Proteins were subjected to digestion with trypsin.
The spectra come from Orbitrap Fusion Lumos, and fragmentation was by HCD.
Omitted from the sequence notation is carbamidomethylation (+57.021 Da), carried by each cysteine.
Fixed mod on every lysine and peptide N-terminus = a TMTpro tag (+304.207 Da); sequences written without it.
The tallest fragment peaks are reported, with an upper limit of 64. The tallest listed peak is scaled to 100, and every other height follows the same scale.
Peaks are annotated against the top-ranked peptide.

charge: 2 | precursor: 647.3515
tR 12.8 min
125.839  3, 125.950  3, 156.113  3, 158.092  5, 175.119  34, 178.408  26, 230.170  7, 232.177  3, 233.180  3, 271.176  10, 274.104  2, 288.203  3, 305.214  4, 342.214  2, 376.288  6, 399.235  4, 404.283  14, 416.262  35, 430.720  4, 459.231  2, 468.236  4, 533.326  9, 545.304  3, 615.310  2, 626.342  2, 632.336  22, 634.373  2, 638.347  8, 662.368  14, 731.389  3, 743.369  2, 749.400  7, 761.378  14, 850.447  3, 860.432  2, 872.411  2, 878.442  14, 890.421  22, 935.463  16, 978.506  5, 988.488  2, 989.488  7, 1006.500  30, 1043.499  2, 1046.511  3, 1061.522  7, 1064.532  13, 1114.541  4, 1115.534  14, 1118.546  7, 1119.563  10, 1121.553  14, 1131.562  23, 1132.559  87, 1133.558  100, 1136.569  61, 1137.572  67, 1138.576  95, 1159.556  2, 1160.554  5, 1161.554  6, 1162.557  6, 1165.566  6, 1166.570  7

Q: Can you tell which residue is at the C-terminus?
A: Arginine, written R.

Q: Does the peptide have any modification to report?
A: No, there is none to report.

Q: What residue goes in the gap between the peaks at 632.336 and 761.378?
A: Delta = 129.042; match: glutamate (E) (residue mass 129.043).

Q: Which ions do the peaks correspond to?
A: 416.262 y_4, 175.119 y_1, 1006.500 b_7, 632.336 y_6, 890.421 y_8, 935.463 b_6, 761.378 y_7, 662.368 b_3, 404.283 b_1, 878.442 b_5, 271.176 y_2-17, 533.326 b_2, 638.347 p-18^2, 749.400 b_4, 376.288 a_1, 158.092 y_1-17, 978.506 a_7, 399.235 y_4-17, 305.214 intact tag, 850.447 a_5, 545.304 y_5, 731.389 b_4-18, 288.203 y_2, 634.373 a_3, 342.214 y_3-17, 860.432 b_5-18, 872.411 y_8-18, 988.488 b_7-18, 274.104 SEG internal, 743.369 y_7-18, 615.310 y_6-17

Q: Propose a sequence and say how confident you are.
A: VEESEGALR, probability 0.99

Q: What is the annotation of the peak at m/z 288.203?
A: The peak at m/z 288.203 is the ion y_2, which here means the last 2 residues (LR), charge 1+.

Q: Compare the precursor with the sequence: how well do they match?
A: The deviation from the calculated m/z of 647.3521 is -1.0 ppm.

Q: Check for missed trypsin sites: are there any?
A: It has none.